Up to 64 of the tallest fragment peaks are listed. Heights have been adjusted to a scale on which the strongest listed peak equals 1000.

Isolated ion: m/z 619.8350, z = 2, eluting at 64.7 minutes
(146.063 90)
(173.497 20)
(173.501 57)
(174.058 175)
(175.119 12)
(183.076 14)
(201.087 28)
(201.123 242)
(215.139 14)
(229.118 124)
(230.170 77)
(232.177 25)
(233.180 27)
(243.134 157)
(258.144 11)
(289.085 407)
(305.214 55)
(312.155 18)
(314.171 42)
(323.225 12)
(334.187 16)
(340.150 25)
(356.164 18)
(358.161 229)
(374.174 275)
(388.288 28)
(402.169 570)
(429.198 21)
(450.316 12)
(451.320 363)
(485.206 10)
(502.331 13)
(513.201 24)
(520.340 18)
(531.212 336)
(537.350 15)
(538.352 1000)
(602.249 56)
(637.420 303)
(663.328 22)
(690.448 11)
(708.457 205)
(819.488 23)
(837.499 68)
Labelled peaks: 451.32 is y1 +K(+304.21) | 538.35 is y2 +S | 637.42 is y3 +V | 708.46 is y4 +A | 837.50 is y5 +E | 174.06 is b1 +(+42.01)-M | 289.09 is b2 +D | 402.17 is b3 +L | 531.21 is b4 +E | 602.25 is b5 +A | 520.34 is y2-18 | 690.45 is y4-18 | 819.49 is y5-18 | 513.20 is b4-18 | 146.06 is a1 | 374.17 is a3 | 183.08 is int. EA-18 | 201.09 is int. EA | 201.12 is int. DL-28 | 215.14 is int. LE-28 | 229.12 is int. DL | 243.13 is int. LE | 258.14 is int. AVS | 314.17 is int. LEA | 340.15 is int. DLE-18 | 358.16 is int. DLE | 429.20 is int. DLEA | 305.21 is tag ion
Proposed peptide: (+42.01)-MDLEAVSK(+304.21)
Estimated confidence: very strong, 99%
Modified residues: acetylation on the N-terminus and a TMTpro tag on K8 | Molecular formula: C47[13C]7H92N10[15N]2O18S | Theoretical neutral mass: 1237.6549 Da | Intensity explained: 93% | Bond coverage: 7 of 7 | Protein match: Phosphoacetylglucosamine mutase (Pgm3, A6I1U8) | Location: 1-8 | Protein's organism: Rattus norvegicus | Residues whose order the peaks leave open: none

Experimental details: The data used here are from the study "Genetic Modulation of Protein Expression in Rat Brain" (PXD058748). Species: Rattus norvegicus. Sample conditions: material: whole brain. Peptides were produced with trypsin as the protease. Setup: Orbitrap Fusion, HCD.